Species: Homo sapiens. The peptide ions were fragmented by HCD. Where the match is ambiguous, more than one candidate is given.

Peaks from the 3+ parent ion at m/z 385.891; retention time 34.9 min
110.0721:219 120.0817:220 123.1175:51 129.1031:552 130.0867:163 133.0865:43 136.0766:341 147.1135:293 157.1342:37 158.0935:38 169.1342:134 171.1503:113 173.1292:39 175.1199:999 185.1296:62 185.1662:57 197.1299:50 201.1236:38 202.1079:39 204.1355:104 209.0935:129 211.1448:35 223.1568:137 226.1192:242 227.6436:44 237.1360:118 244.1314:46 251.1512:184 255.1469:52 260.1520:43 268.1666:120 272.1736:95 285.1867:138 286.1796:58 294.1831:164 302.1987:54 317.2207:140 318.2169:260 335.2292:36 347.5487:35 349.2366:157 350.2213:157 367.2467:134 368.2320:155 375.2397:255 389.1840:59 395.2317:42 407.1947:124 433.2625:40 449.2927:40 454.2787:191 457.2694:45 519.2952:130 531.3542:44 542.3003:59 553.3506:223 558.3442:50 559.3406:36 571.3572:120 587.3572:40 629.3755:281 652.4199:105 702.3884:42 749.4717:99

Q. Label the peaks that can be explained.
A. 147.1135 (y1), 204.1355 (y2), 317.2207 (y3), 454.2787 (y4), 227.6436 (y4^2+), 553.3506 (y5), 652.4199 (y6), 749.4717 (y7), 375.2397 (y7^2+), 347.5487 (y9^3+), 244.1314 (b2), 407.1947 (b3), 702.3884 (b6), 129.1031 (y1-H2O), 130.0867 (y1-NH3), 226.1192 (b2-H2O), 389.1840 (b3-H2O), 350.2213 (internal-VHI), 449.2927 (internal-VVHI), 110.0721 (imm(H)), 136.0766 (imm(Y))

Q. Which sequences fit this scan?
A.
* DKYPVVHIGK: firm